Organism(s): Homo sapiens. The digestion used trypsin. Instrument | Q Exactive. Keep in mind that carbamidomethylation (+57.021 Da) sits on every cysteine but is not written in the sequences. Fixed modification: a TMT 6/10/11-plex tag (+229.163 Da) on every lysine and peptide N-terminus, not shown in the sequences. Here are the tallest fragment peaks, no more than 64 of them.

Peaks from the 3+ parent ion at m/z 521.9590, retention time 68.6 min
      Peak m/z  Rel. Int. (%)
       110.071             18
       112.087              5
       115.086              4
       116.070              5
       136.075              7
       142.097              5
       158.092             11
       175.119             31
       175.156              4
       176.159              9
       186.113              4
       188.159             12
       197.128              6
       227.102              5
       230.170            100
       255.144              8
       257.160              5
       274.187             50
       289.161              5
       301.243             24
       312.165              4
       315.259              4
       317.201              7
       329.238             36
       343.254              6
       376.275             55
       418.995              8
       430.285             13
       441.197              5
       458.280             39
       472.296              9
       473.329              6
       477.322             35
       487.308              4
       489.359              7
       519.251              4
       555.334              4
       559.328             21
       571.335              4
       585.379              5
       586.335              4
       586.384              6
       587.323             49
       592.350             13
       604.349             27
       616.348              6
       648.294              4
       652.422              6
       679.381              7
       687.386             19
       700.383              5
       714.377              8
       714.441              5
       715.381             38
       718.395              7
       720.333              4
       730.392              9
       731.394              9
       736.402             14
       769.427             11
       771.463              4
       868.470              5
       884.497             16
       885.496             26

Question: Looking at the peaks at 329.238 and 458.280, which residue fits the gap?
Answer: A residue mass of 129.043, that of glutamate (E), matches the observed gap of 129.042.

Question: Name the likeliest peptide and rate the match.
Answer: VEEQLGSDTK (99%)

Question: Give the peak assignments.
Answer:
| m/z | ion |
|---|---|
| 230.170 | tag ion |
| 301.243 | a1 |
| 329.238 | b1 |
| 376.275 | y1 |
| 430.285 | a2 |
| 458.280 | b2 |
| 477.322 | y2 |
| 559.328 | a3 |
| 587.323 | b3 |
| 592.350 | y3 |
| 679.381 | y4 |
| 687.386 | a4 |
| 715.381 | b4 |
| 718.395 | y5-H2O |
| 736.402 | y5 |